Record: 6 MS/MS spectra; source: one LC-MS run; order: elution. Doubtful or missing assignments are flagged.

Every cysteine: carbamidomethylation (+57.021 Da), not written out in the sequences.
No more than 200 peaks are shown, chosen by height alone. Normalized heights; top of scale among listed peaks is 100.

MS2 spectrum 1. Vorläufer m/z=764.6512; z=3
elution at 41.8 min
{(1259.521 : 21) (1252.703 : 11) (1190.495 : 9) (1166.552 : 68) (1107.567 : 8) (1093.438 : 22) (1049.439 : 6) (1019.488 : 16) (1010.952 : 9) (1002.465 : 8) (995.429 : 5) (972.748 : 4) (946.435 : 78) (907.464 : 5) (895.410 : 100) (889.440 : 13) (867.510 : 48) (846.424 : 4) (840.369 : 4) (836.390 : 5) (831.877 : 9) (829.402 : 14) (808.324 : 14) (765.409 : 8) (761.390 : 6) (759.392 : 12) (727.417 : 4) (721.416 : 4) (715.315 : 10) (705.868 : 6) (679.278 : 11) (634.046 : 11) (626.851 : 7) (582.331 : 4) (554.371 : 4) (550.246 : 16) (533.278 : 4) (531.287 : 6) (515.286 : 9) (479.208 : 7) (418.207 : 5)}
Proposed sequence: SSETGAFRVPS[Phospho]PGMEEAGCSR
Reliability: very likely
Also possible: none
Monoisotopic mass: 2290.9348 Da | Explained intensity: 32%
Peak labels: [(479.208, "y4"), (550.246, "y5"), (679.278, "y6"), (808.324, "y7"), (1093.438, "y10"), (836.390, "b8"), (1259.521, "y12-H3PO4"), (895.410, "y17-H3PO4 2+")]

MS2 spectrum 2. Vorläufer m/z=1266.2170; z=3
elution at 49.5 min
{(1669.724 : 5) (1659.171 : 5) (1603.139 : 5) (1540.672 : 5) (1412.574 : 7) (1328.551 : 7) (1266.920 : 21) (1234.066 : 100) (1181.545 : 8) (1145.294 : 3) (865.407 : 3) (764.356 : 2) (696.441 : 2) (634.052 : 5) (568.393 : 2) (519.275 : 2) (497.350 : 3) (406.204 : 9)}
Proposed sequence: KAALLAQY[Phospho]ADVTDEEDEADEKDDSGATTMNIGSDK
Reliability: long shot
Also possible: KAALLAQYADVT[Phospho]DEEDEADEKDDSGATTMNIGSDK (long shot)
The doubt is over which residue is modified.
Peak labels (top candidate): [(519.275, "y5"), (764.356, "y7"), (865.407, "y8"), (1181.545, "y12"), (497.350, "b5"), (568.393, "b6"), (696.441, "b7")]

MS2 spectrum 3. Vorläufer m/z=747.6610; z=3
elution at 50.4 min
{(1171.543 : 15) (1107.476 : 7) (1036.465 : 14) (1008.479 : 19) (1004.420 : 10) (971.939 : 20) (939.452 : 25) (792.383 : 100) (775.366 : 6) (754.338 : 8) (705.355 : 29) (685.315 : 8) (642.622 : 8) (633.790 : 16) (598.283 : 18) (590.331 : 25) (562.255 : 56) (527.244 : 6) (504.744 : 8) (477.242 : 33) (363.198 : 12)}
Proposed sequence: LSPPSSSAASSYS[Phospho]FSDLNSTR
Reliability: likely
Also possible: none
Peak labels: [(363.198, "y3"), (477.242, "y4"), (590.331, "y5"), (705.355, "y6"), (792.383, "y7"), (939.452, "y8"), (775.366, "y7-NH3"), (1008.479, "y9-H3PO4"), (504.744, "y9-H3PO4 2+"), (1171.543, "y10-H3PO4"), (971.939, "y19-H3PO4 2+"), (527.244, "internal PPSSSA")]

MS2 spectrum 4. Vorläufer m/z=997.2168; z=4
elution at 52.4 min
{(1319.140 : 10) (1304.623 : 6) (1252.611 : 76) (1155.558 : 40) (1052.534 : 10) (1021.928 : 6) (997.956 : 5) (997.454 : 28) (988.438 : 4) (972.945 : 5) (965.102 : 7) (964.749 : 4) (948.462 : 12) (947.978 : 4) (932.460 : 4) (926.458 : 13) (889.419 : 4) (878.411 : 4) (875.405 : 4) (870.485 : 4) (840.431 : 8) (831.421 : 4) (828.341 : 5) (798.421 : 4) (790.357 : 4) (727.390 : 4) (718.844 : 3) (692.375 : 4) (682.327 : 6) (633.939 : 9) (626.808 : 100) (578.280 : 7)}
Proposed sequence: NS[Phospho]PVTKT[Phospho]PPRDLPTIPGVTSPSSDEPPMEASQSHLR
Reliability: long shot
Also possible: NS[Phospho]PVT[Phospho]KTPPRDLPTIPGVTSPSSDEPPMEASQSHLR (long shot); NS[Phospho]PVTKTPPRDLPTIPGVTS[Phospho]PSSDEPPMEASQSHLR (long shot)
The doubt is over which residue is modified.
Peak labels (top candidate): [(727.390, "y6"), (798.421, "y7"), (1155.558, "y10"), (578.280, "y10 2+"), (1252.611, "y11"), (626.808, "y11 2+"), (889.419, "b15 2+"), (682.327, "y12-H2O 2+"), (875.405, "y16-H2O 2+"), (790.357, "b7-H3PO4"), (840.431, "b15-H3PO4 2+")]

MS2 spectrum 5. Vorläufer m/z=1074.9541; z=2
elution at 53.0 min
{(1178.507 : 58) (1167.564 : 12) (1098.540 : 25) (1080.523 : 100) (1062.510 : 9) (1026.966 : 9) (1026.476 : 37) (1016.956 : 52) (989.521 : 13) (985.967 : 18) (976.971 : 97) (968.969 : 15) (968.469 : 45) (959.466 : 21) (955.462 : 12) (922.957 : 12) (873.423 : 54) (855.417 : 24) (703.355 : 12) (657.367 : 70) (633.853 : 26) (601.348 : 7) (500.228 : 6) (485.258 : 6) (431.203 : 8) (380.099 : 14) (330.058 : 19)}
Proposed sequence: WPFSGKTS[Phospho]PPCS[Phospho]PANLSR
Reliability: toss-up
Also possible: WPFSGKT[Phospho]SPPCS[Phospho]PANLSR (long shot)
The doubt is over which residue is modified.
Peak labels (top candidate): [(657.367, "y6"), (1178.507, "y10"), (431.203, "b3"), (703.355, "b6"), (1080.523, "y10-H3PO4"), (500.228, "b4-H2O"), (873.423, "b8-H3PO4")]

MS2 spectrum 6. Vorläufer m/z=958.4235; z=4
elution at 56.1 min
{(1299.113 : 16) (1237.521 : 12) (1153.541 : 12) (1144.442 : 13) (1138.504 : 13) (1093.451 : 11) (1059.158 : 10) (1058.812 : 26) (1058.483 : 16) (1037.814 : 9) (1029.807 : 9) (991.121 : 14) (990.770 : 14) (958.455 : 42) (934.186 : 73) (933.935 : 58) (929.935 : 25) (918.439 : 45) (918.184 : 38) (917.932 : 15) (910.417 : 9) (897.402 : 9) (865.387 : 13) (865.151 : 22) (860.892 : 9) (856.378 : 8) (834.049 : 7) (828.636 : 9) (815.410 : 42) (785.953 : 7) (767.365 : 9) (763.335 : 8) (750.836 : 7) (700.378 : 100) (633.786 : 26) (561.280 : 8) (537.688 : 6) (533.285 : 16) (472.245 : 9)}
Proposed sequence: LYFHSDT[Phospho]CLPLRPQEM[Oxidation]EVDSEDEKDPEWLR
Reliability: long shot
Also possible: LYFHSDTCLPLRPQEM[Oxidation]EVDS[Phospho]EDEKDPEWLR (long shot); LYFHS[Phospho]DTCLPLRPQEM[Oxidation]EVDSEDEKDPEWLR (long shot)
The doubt is over which residue is modified.
Peak labels (top candidate): [(700.378, "y5"), (815.410, "y6"), (472.245, "y7 2+"), (561.280, "b4"), (763.335, "b6"), (750.836, "y12-H2O 2+"), (865.387, "y14-NH3 2+"), (1299.113, "y21-NH3 2+"), (1058.483, "b17-H3PO4 2+"), (533.285, "a4"), (933.935, "precursor-H3PO4 4+"), (934.186, "precursor-H3PO4 4+ isotope")]

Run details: The sample under study is from Homo sapiens. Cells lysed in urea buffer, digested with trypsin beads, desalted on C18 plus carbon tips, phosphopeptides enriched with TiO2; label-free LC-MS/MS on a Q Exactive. Sample details: strain: HL-60; material: acute myeloid leukaemia cell line cells; health: acute myeloid leukaemia; extract: phosphopeptide enrichment (TiO2). The peptides come from proteins digested with trypsin. MS used: Q Exactive.